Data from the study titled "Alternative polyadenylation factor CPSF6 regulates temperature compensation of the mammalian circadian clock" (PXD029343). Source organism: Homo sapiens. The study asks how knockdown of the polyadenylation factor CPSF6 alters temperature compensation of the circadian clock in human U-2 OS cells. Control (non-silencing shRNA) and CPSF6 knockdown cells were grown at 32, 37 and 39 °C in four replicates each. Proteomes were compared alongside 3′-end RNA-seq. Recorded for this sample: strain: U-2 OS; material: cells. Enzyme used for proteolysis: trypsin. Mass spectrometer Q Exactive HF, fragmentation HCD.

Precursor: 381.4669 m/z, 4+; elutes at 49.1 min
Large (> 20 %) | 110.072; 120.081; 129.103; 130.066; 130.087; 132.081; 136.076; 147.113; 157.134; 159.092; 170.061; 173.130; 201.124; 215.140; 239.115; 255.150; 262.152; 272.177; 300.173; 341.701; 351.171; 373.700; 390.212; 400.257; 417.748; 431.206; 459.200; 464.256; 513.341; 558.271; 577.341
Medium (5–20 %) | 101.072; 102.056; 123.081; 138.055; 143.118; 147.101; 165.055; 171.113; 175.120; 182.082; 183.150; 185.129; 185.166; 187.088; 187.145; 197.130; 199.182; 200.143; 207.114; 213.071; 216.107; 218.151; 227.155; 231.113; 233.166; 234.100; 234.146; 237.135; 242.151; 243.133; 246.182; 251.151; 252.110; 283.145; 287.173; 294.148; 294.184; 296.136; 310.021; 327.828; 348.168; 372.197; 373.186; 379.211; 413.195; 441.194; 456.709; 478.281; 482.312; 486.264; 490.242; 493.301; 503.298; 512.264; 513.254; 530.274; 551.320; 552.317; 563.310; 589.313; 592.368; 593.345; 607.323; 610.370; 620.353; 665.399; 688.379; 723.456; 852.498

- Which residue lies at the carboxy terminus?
  Lysine (K).

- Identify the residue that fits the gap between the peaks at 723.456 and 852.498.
  The interval measures 129.042 and matches glutamate (E), residue mass 129.043.

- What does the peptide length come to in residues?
  Residue count: 13.

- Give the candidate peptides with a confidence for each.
  HTGYVIELQHVVK (0.99)

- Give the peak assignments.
  y1 at 147.113 | imm. H at 110.072 | y1-H2O at 129.103 | imm. Y at 136.076 | b4 at 459.200 | y1-NH3 at 130.087 | b2 at 239.115 | a4 at 431.206 | y7-H2O++ at 417.748 | b5 at 558.271 | y3++ at 173.130 | y6 at 723.456 | y2 at 246.182 | imm. E at 102.056 | y4 at 482.312 | y7 at 852.498 | b3 at 296.136 | y5-NH3 at 593.345 | b4-H2O at 441.194 | y5 at 610.370 | internal LQH at 379.211 | a5 at 530.274 | imm. Q at 101.072 | internal LQHV at 478.281 | b9-H2O++ at 512.264

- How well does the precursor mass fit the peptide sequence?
  The error is +5.3 ppm relative to the theoretical m/z of 381.4649.

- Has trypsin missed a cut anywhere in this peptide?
  None.

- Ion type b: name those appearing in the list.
  b2, b3, b4 and b5.

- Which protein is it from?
  Glutamine--tRNA ligase (QARS1, P47897), residues 640 to 652.